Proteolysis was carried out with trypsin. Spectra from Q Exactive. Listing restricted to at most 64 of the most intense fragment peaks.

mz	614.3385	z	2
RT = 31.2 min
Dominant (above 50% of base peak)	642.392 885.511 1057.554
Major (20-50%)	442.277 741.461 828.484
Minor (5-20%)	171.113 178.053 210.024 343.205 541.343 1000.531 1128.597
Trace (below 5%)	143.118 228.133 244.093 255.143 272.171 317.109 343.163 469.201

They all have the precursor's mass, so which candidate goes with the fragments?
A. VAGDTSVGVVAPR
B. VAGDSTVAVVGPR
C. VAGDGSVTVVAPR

C fits best.

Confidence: 99%
Matched peaks:
143.118  a2
171.113  b2
228.133  b3
244.093  int. AGD
255.143  y2-NH3
272.171  y2
317.109  int. GDGS
343.163  b4
343.205  y3
442.277  y4
469.201  b6-H2O
541.343  y5
642.392  y6
741.461  y7
828.484  y8
885.511  y9
1000.531  y10
1057.554  y11
1128.597  y12